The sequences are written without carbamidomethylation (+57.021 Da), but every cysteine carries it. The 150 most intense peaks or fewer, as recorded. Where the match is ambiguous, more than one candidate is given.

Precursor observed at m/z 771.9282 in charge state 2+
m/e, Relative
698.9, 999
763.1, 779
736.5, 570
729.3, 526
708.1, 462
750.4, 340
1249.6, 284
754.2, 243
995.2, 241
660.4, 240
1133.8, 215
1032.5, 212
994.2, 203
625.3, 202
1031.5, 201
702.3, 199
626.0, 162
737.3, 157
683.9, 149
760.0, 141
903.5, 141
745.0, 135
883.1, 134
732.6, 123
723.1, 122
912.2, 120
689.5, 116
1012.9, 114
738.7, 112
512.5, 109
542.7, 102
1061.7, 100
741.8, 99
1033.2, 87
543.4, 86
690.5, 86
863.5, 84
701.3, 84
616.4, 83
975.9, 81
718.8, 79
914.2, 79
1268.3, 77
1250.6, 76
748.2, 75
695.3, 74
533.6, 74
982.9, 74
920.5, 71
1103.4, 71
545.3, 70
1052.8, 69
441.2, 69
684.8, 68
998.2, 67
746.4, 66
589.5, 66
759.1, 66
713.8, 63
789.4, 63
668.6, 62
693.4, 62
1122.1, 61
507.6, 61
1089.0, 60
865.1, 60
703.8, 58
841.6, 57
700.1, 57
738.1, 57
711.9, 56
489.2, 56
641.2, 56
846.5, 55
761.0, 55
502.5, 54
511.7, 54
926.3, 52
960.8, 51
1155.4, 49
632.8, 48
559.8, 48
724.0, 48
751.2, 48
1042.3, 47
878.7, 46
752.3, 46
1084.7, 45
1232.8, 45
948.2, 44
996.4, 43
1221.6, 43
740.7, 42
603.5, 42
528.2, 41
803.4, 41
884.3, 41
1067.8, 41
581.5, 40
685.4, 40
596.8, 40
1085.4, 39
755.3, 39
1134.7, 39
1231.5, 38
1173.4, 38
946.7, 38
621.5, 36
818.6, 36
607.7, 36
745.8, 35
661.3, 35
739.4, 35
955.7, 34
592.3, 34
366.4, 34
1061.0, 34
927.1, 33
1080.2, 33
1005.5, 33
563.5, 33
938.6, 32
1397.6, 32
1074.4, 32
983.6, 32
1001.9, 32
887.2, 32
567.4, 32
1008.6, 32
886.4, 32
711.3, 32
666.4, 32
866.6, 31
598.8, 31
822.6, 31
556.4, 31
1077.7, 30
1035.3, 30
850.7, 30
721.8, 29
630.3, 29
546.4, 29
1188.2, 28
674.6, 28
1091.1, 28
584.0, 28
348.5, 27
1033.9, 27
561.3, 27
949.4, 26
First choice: KIFRDEGGKAFFK (very strong)
Modifications: none; Chemical formula: C73H111N19O18; Matched intensity: 30%; Source protein: ADP/ATP translocase 3 (SLC25A6, P12236); Protein positions: 260-272; Protein's organism: Homo sapiens; Precursor neutral mass: 1541.842 Da; Order taken from the database: I2-R4, F12-K13
Annotated peaks: {"698.9": "b12(2+) or y12-H2O(2+)", "763.1": "precursor-H2O(2+)", "708.1": "y12(2+)", "1249.6": "b11", "754.2": "y7", "660.4": "b5", "625.3": "b11(2+)", "1031.5": "b9", "903.5": "b8", "512.5": "y4", "1250.6": "b11 13C", "545.3": "b4", "441.2": "y3", "789.4": "b6", "846.5": "b7", "528.2": "b4-NH3", "755.3": "y7 13C", "661.3": "b5 13C", "886.4": "b8-NH3", "546.4": "b4 13C"}

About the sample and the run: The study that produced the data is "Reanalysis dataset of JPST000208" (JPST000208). Biological source: Homo sapiens. Experimental condition: material: cultured cells; health: colorectal cancer; mixed cell lines: SW480 (non-metastatic) and SW620 (metastatic). Enzymatic digestion was performed using trypsin. Data acquired on LTQ Orbitrap Velos. Low-resolution MS/MS; allow 0.5 m/z on fragment masses.